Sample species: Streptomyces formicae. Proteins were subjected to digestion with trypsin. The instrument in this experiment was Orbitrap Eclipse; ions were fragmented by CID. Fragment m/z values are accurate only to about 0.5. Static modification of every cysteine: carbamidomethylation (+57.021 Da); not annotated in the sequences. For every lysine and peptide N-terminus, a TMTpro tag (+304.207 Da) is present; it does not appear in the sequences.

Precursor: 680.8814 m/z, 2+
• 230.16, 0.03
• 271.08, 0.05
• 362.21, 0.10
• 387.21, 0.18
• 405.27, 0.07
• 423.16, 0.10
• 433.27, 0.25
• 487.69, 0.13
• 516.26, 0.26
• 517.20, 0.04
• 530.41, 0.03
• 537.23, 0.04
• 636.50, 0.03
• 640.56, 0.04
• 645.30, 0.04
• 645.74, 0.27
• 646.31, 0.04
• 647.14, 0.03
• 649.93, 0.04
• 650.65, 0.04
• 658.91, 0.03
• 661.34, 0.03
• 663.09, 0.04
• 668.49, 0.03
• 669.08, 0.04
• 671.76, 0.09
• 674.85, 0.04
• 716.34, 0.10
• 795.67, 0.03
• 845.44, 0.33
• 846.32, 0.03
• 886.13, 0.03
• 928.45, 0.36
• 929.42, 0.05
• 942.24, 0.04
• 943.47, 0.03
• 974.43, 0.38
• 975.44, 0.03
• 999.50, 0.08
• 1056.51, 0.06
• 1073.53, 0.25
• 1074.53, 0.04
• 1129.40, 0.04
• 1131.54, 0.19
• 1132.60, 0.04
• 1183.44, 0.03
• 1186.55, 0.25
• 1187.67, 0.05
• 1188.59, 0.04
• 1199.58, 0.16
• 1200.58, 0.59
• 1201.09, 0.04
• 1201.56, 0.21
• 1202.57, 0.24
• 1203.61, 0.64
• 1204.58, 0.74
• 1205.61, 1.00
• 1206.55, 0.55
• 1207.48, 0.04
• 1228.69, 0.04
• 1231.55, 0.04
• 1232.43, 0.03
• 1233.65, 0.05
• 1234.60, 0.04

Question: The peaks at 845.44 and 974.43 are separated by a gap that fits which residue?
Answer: gap=128.99; residue=glutamate (E); residue mass=129.04

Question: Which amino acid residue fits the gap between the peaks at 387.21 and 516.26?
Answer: With a residue mass of 129.04, glutamate (E) matches the gap of 129.05.

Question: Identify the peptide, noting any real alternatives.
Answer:
  GAPWEEVLR 0.99

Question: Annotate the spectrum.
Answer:
m/z 974.43: b6
m/z 928.45: y7
m/z 845.44: b5
m/z 516.26: y4
m/z 433.27: b2
m/z 1073.53: b7
m/z 1186.55: b8
m/z 387.21: y3
m/z 716.34: b4
m/z 362.21: b1
m/z 671.76: precursor-18^2+
m/z 999.50: y8
m/z 405.27: a2
m/z 271.08: y2-17
m/z 929.42: y7 isotope
m/z 1187.67: b8 isotope
m/z 645.30: y5
m/z 1074.53: b7 isotope
m/z 517.20: y4 isotope
m/z 975.44: b6 isotope
m/z 530.41: b3
m/z 846.32: b5 isotope

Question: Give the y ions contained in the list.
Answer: y3, y4, y5, y7 and y8.

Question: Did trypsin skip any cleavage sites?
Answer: Zero.